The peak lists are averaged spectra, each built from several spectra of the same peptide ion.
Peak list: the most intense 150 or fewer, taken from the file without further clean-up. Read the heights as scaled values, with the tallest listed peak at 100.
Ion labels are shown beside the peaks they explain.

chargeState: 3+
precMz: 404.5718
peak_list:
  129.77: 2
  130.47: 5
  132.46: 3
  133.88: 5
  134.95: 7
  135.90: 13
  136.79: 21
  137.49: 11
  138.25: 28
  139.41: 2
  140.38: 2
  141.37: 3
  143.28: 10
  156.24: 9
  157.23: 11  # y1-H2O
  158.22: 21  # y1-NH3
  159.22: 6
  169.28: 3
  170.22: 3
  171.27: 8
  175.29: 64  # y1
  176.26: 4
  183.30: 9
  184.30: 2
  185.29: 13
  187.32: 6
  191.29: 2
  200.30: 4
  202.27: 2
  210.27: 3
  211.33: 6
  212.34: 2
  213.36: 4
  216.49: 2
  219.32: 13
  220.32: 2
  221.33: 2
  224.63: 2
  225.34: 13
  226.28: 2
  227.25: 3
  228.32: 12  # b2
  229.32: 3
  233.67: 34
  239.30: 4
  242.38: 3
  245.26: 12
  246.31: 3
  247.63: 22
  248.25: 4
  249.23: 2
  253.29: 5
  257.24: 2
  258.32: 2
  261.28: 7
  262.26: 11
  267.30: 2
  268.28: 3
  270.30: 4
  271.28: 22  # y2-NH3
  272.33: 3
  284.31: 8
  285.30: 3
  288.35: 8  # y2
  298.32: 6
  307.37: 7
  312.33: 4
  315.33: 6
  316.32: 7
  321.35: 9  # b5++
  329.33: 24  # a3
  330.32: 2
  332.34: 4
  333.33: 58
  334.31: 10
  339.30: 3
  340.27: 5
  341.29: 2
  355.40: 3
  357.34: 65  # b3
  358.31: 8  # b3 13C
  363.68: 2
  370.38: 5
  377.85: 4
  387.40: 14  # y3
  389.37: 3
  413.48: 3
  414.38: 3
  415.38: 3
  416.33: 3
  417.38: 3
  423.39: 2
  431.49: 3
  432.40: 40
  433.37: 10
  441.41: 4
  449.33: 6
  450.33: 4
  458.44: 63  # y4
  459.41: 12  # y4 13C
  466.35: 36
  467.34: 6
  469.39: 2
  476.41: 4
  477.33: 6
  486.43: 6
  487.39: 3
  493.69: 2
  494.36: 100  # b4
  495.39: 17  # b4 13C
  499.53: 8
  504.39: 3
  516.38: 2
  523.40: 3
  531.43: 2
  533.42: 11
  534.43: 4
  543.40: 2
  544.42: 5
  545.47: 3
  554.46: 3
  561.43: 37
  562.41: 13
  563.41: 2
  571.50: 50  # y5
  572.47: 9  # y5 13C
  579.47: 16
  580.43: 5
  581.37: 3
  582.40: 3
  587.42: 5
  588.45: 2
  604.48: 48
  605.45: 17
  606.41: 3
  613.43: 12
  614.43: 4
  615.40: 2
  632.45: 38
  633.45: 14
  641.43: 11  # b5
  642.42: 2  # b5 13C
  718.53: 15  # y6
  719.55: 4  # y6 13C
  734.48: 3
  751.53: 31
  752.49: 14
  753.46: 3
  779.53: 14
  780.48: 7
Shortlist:
1) RAEHFLAVLR (confidence 99%)
Modifications: none; Backbone bonds with an ion: 8 of 9

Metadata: Species of origin: Zea mays. The experiment used HCD for fragmentation. Fragment masses are of low resolution, good to about 0.5 m/z.